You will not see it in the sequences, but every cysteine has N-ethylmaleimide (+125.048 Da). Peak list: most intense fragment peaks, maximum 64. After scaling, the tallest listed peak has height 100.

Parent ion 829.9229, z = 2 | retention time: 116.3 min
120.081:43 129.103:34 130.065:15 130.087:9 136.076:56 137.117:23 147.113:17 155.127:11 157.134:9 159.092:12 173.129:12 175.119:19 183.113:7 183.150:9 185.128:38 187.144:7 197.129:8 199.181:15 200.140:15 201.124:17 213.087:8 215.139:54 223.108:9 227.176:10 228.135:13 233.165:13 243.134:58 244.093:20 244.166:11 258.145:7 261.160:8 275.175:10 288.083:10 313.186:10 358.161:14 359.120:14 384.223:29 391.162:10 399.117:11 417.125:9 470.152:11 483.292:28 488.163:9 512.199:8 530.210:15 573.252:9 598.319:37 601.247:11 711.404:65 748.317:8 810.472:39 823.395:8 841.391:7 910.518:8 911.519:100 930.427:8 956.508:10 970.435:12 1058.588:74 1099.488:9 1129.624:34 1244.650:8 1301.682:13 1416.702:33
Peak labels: y1+ (185.128) | y2+ (313.186) | y3+ (384.223) | y4+ (483.292) | y5+ (598.319) | y6+ (711.404) | y7+ (810.472) | y8+ (911.519) | y9+ (1058.588) | y10+ (1129.624) | y11+ (1244.650) | y12+ (1301.682) | y13+ (1416.702) | b2+ (243.134) | b3+ (358.161) | b5+ (530.210) | b6+ (601.247) | b7+ (748.317) | b5-H2O+ (512.199) | b9-H2O+ (930.427) | a2+ (215.139) | a6+ (573.252) | int(TV-CO) (173.129) | int(TV-H2O) (183.113) | int(TV) (201.124) | int(GDA) (244.093) | int(DGD) (288.083) | int(DGDA) (359.120) | int(GDAF) (391.162) | int(EDGD) (417.125) | Imm-F (120.081)
Candidate sequences:
#1 IEDGDAFTVLDVAQR(+10) (confidence 0.99)
PTMs: a heavy SILAC label on R15
Error: +7.6 ppm
Explained intensity: 66%
Bonds covered: 13 of 14
From protein: Something about silencing protein 10 (Sas10, Q9I7W5)
Position in protein: 290-304
Observed mass: 1657.831 Da

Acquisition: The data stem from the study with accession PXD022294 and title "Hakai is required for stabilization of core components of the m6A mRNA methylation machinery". Organism(s): Drosophila melanogaster. The protease used was trypsin. Instrument used: Q Exactive Plus. Fragmentation used: HCD.